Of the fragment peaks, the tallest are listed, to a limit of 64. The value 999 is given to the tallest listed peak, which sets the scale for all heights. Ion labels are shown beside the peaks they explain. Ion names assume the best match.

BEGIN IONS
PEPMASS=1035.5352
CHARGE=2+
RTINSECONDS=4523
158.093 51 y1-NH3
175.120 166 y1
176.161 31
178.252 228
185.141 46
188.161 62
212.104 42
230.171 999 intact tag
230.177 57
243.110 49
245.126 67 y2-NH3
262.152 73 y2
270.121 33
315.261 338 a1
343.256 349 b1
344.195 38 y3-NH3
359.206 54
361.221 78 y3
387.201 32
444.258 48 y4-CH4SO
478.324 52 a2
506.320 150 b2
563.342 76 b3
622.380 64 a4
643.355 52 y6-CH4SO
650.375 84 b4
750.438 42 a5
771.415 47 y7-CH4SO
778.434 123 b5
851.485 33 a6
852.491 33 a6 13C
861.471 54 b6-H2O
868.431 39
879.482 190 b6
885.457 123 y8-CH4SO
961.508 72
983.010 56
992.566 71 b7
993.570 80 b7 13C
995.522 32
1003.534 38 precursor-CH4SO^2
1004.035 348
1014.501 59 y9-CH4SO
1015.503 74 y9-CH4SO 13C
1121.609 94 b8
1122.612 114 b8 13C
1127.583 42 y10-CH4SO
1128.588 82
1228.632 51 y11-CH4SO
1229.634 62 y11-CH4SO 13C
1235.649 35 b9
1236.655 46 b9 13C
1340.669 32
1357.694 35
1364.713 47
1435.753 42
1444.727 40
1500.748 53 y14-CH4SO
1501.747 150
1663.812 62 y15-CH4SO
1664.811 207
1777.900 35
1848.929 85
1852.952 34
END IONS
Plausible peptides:
#1 (+229.16)-IYGSQTIENQAQM(+15.99)VSR, 99%
Modified residues: a TMT 6/10/11-plex tag on the N-terminus and oxidation on M13
Formula: C84[13C]4H145N24[15N]O30S
Calculated monoisotopic mass: 2069.0414 Da
Precursor error: +7.0 ppm
Intensity explained: 68%
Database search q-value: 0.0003
Taxon: Desulfitobacterium hafniense
Neutral mass: 2069.056 Da
Specificity: one end was not made by the enzyme
Stretches of unproven order: Q10-M13

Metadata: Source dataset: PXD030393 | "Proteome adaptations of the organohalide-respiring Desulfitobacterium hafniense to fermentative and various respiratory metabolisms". Taxon: Desulfitobacterium hafniense DCB-2. The sample: strain: DCB-2; material: cells; extract: OFF-Gel peptide fraction; fraction: 07. Enzyme: trypsin. MS/MS on Orbitrap Fusion Lumos, fragmentation by HCD.